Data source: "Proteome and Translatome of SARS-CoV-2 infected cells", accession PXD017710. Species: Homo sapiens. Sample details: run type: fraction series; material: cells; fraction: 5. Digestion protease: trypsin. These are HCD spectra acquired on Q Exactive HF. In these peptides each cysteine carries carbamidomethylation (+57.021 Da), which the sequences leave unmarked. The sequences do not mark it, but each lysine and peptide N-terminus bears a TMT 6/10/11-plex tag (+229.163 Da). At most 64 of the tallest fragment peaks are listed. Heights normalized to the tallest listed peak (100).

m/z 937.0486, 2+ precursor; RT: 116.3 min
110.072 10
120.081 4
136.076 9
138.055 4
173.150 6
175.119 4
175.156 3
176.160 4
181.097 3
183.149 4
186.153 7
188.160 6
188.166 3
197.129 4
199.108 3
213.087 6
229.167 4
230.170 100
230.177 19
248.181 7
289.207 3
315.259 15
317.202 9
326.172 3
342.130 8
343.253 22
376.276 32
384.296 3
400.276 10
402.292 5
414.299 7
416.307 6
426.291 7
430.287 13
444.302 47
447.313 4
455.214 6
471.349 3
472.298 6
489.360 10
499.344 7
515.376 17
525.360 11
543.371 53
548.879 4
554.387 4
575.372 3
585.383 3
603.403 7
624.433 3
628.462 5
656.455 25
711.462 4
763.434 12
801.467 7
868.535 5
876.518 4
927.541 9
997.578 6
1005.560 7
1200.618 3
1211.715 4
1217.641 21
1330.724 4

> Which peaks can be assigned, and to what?
376.276 is y1 +K, 489.360 is y2 +L, 603.403 is y3 +N, 763.434 is y4 +C, 876.518 is y5 +I, 1005.560 is y6 +E, 1217.641 is y8 +PD, 1330.724 is y9 +L, 343.253 is b1 +L, 444.302 is b2 +T, 543.371 is b3 +V, 656.455 is b4 +L, 868.535 is b6 +PD, 997.578 is b7 +E, 471.349 is y2-H2O, 1200.618 is y8-NH3, 426.291 is b2-H2O, 525.360 is b3-H2O, 315.259 is a1, 416.307 is a2, 515.376 is a3, 628.462 is a4, 213.087 is int(PD), 326.172 is int(LPD), 342.130 is int(PDE), 455.214 is int(LPDE), 230.170 is whole tag

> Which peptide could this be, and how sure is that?
LTVLPDEICNLK (99%)

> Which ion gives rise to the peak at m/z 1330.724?
Identity of m/z 1330.724: y9 - the last 9 residues (LPDEICNLK), charge 1+.

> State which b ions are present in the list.
b1, b2, b3, b4, b6 and b7.